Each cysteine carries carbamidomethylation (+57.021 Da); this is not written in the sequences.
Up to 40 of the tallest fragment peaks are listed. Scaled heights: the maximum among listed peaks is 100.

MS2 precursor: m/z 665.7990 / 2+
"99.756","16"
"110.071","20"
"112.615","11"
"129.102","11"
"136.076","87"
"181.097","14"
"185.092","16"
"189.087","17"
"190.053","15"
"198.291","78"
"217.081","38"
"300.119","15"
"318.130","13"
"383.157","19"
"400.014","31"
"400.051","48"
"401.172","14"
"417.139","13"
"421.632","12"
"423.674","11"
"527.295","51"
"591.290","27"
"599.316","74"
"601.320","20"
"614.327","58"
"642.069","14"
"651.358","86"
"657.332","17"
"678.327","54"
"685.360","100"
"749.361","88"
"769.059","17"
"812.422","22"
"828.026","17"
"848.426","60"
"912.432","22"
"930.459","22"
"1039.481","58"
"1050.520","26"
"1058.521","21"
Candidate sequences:
* SETTYASPTAM(+15.99)R, 99%
Formula: C54H87N15O22S
Mass error: -2.7 ppm
Share of listed intensity explained: 50%
Organism: Schistosoma mansoni
Measured neutral mass: 1329.583 Da
Residues the ladder does not order: S1-E2, P8-R12
What each peak is: 136.076 is immonium Y | 189.087 is a(2) | 217.081 is b(2) | 300.119 is b(3)-H2O | 318.130 is b(3) | 401.172 is b(4)-H2O | 527.295 is y(5)-CH4SO | 591.290 is y(5) | 614.327 is y(6)-CH4SO | 678.327 is y(6) | 685.360 is y(7)-CH4SO | 749.361 is y(7) | 848.426 is y(8)-CH4SO | 912.432 is y(8) | 1050.520 is y(10)-CH4SO

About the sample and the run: The sample material stems from Schistosoma mansoni. Recorded for this sample: material: esophageal fragment of adult worm; time: adult, 45 days after mouse infection. Digestion: trypsin. Data acquired on Q Exactive HF.